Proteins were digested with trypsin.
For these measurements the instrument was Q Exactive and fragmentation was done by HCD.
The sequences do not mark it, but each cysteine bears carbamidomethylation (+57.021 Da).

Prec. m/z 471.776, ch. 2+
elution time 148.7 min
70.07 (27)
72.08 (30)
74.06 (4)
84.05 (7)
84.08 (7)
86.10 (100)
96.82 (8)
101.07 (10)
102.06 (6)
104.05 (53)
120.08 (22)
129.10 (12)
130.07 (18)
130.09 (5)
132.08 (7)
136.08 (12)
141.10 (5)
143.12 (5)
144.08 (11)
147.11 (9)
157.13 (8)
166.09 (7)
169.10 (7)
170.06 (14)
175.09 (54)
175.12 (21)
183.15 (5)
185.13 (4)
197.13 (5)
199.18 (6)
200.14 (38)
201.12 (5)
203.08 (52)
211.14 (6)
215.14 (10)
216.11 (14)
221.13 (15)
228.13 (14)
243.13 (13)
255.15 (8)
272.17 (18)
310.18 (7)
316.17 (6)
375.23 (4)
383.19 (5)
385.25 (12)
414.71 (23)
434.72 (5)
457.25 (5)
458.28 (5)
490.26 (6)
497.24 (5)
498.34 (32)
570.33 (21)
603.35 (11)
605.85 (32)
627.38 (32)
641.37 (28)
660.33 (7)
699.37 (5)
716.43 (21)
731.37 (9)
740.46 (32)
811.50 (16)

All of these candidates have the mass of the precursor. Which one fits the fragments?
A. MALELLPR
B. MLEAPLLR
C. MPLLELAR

MALELLPR, choice A. How many b and y ions does each candidate match? 9 for A, 3 for B and 2 for C.

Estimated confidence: 0.99
Fragment matches:
- 175.12: y(1)
- 272.17: y(2)
- 385.25: y(3)
- 498.34: y(4)
- 627.38: y(5)
- 740.46: y(6)
- 811.50: y(7)
- 203.08: b(2)
- 316.17: b(3)
- 255.15: y(2)-NH3
- 175.09: a(2)
- 157.13: int AL-CO
- 183.15: int LP-CO
- 185.13: int AL
- 211.14: int LP
- 215.14: int LE-CO
- 243.13: int LE
- 70.07: imm. P
- 84.05: imm. E-H2O
- 86.10: imm. L/I
- 102.06: imm. E
- 104.05: imm. M